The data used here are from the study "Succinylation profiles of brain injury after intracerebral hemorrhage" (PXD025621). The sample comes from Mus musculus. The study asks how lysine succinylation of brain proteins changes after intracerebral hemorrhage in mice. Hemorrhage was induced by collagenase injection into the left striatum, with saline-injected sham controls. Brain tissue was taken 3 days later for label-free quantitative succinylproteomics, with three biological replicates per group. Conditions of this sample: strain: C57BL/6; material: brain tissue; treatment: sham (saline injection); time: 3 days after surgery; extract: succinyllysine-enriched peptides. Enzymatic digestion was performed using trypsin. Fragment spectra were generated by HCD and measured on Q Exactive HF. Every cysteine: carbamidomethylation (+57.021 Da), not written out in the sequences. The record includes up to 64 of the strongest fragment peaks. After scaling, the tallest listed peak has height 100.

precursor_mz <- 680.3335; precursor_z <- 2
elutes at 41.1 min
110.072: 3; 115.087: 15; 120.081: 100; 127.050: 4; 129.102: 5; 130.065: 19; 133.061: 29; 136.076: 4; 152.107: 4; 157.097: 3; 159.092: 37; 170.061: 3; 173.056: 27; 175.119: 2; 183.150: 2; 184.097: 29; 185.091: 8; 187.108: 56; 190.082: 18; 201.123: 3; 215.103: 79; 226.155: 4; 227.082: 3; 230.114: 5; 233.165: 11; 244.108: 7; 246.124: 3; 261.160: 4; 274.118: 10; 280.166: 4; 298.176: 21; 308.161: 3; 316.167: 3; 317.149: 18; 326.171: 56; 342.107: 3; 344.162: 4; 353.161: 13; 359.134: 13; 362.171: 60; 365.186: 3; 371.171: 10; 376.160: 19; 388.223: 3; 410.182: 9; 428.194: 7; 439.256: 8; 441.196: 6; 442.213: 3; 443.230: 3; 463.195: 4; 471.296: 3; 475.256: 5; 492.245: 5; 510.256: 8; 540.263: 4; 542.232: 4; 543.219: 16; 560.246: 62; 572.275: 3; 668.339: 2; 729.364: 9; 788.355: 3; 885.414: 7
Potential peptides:
- DVFLPK(succ)PSWGN (prob. 0.90)
Modifications: succinylation on K6
Molecular formula: C64H90N14O19
Monoisotopic mass: 1358.6507 Da
Precursor error: +1.3 ppm
Share of listed intensity explained: 79%
Bonds covered: 9 of 10
From protein: Aspartate aminotransferase, mitochondrial (Got2, P05202)
Protein positions: 154-164
Measured neutral mass: 1358.652 Da
Peaks accounted for: y1 133.061, y2 190.082, y3 376.160, y4 463.195, y5 560.246, y6 788.355, y7 885.414, b2 215.103, b3 362.171, b4 475.256, y2-17 173.056, y3-17 359.134, y5-18 542.232, y5-17 543.219, b3-18 344.162, a2 187.108, int(PS-28) 157.097, int(PS) 185.091, int(FL-28) 233.165, int(WG) 244.108, int(SW-28) 246.124, int(FL) 261.160, int(SW) 274.118, int(PK(succ)-28) 298.176, int(PK(succ)) 326.171, int(PSW-18) 353.161, int(PSW) 371.171, int(PSWG) 428.194, int(LPK(succ)) 439.256, int(PK(succ)PS) 510.256, imm. F 120.081, imm. W 159.092